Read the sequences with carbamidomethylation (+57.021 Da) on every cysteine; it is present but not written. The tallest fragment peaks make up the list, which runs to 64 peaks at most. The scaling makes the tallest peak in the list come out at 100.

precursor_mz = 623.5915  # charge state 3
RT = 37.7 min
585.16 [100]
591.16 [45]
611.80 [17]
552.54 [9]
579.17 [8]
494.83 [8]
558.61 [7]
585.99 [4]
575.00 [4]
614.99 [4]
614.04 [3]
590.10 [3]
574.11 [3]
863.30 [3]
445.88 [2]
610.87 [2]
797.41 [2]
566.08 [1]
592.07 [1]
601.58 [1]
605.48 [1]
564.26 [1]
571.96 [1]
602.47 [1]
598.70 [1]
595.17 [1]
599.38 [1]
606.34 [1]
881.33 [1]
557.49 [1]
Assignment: EEQELHDIHS(ph)TRS(ph)K
Estimated confidence: 45%
Not ruled out: EEQELHDIHST(ph)RS(ph)K, 25%; EEQELHDIHS(ph)T(ph)RSK, 20%
From protein: Neuronal membrane glycoprotein M6-a (Gpm6a, P35802); Neutral mass: 1867.753 Da
Marked peaks (first sequence): 445.88 -> y7-H3PO4^2, 552.54 -> y8^2, 591.16 -> prec-H3PO4^3, 611.80 -> y9-H2O^2, 863.30 -> b7-H2O

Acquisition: In terms of species, the sample is from Mus musculus. Enzyme: trypsin. Fragment spectra were generated by CID and measured on LTQ Orbitrap Elite. MS2 resolution: low (0.5 m/z tolerance).